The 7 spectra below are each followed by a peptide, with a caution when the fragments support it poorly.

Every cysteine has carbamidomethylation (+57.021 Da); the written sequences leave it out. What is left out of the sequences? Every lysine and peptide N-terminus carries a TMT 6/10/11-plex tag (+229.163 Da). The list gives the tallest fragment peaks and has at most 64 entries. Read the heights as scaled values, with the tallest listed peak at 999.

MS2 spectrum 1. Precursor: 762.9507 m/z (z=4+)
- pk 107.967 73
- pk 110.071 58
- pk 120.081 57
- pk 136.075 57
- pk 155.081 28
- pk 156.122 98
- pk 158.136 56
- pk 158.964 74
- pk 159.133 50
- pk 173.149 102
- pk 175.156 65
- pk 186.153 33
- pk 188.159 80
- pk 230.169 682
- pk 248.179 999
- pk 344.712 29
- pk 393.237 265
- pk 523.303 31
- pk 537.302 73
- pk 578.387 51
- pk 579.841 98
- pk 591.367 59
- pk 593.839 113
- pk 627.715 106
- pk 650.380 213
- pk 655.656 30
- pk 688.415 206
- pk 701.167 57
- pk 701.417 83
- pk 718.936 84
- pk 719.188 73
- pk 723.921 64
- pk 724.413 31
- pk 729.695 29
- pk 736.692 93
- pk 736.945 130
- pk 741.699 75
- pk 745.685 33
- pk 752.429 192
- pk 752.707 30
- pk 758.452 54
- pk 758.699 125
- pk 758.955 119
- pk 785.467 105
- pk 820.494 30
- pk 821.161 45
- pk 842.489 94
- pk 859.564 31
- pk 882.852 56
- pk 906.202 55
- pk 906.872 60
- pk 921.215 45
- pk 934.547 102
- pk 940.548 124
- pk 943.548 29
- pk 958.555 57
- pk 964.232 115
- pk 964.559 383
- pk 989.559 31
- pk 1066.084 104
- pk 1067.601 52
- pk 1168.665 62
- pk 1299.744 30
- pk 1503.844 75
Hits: unidentified
Neutral mass: 3047.774 Da

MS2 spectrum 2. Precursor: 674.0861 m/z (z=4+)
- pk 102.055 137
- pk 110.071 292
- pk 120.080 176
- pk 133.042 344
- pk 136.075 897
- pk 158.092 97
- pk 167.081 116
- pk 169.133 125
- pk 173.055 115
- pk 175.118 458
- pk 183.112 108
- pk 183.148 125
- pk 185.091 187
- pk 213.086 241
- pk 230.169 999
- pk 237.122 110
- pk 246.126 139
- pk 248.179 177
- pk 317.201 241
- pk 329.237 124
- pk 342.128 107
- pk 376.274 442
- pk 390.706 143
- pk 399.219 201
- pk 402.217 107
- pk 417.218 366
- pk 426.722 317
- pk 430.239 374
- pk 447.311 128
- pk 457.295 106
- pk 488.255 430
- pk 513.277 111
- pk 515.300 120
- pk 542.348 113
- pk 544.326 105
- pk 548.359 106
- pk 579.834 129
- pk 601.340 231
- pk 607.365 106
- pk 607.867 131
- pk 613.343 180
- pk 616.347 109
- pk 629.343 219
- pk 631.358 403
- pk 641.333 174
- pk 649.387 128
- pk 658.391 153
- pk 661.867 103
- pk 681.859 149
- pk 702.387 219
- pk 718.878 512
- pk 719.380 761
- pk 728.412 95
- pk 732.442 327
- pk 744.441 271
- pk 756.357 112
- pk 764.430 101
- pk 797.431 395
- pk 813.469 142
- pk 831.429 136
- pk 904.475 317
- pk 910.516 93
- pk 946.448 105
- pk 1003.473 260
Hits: none found
Neutral mass: 2692.315 Da

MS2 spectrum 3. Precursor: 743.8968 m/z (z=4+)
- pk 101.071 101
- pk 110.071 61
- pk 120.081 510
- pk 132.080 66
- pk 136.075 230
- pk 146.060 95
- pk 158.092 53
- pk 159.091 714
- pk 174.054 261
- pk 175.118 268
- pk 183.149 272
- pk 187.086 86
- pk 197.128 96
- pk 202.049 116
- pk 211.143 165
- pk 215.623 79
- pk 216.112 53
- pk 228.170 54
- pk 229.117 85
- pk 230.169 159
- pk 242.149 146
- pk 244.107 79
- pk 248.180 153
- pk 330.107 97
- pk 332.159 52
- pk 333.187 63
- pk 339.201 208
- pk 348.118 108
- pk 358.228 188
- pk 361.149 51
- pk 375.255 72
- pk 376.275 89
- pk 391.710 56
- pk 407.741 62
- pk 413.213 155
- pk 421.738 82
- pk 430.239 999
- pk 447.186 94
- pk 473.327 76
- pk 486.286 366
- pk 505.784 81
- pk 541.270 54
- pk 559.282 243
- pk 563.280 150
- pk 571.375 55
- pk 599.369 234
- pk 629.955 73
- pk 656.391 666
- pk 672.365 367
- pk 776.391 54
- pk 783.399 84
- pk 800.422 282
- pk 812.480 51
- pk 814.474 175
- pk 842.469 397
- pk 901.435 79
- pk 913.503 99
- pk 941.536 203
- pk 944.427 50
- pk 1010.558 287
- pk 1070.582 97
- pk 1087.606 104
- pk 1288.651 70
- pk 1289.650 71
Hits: no peptide assigned
Neutral mass: 2971.558 Da

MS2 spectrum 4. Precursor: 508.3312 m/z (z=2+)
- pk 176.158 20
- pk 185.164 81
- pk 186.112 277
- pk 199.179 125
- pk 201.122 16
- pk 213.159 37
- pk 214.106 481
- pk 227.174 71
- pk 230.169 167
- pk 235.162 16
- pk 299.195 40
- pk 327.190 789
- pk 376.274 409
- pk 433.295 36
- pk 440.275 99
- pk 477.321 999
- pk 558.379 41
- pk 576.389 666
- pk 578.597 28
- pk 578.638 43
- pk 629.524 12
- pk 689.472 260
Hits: not identified
Neutral mass: 1014.648 Da

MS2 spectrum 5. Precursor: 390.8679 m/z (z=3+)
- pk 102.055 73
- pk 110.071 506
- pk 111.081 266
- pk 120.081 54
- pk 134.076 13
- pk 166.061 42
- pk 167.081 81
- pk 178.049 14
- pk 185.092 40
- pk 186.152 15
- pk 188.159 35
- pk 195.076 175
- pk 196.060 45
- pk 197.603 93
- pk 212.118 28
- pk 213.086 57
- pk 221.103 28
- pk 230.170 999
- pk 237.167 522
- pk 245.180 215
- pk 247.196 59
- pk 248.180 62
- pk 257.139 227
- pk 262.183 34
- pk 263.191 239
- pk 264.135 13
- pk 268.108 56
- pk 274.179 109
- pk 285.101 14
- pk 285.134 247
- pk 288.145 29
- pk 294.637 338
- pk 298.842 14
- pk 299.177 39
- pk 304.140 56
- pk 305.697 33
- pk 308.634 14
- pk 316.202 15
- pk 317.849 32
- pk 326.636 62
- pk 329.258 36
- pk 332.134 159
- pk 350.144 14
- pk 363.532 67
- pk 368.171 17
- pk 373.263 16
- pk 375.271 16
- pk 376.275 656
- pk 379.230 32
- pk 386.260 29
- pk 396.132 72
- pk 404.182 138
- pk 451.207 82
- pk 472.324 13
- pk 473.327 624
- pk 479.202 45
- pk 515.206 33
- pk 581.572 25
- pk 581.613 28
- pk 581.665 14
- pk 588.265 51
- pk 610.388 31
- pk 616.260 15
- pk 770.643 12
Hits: no peptide assigned
Neutral mass: 1169.582 Da

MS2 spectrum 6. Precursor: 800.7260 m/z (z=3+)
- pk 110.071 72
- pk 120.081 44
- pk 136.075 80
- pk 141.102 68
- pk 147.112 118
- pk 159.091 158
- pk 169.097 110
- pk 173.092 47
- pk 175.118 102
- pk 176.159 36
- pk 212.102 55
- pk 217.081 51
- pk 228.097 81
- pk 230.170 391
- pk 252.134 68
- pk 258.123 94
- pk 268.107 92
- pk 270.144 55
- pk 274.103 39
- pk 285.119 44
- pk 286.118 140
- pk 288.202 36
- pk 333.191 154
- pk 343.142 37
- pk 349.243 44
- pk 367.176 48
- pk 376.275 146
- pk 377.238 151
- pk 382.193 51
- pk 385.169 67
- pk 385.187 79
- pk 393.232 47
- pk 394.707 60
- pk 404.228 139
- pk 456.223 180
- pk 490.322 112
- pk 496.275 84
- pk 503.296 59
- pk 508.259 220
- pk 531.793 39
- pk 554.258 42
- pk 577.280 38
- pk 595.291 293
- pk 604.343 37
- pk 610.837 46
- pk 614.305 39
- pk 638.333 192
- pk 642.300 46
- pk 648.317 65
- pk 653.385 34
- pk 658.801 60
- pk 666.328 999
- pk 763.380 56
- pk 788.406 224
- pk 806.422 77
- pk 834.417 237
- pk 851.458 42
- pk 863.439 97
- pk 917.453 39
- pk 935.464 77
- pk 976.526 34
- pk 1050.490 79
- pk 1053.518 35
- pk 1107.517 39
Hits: unidentified
Neutral mass: 2399.156 Da

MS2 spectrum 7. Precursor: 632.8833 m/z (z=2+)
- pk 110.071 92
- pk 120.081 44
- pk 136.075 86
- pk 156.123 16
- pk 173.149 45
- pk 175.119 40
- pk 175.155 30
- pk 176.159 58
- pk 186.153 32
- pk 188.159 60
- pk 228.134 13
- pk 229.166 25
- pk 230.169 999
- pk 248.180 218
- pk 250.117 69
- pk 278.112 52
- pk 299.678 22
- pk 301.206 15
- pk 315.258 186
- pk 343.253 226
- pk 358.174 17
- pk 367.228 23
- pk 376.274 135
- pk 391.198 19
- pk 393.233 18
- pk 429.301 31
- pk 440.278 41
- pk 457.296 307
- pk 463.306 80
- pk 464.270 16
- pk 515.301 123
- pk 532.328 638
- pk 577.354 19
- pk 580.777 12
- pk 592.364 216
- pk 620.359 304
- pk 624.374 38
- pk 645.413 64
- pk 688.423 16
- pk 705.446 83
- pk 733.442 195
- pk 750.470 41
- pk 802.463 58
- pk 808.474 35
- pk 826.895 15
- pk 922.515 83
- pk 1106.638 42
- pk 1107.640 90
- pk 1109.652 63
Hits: unidentified
Neutral mass: 1263.752 Da

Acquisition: Taxon: Mus musculus. Recorded for this sample: material: CD4+ T cell blasts; extract: streptavidin affinity purification; mixed: p110δ-AviTag vs control pull-down, unstimulated vs TCR-stimulated. Proteins were proteolysed with trypsin. Instrument: Q Exactive Plus, HCD.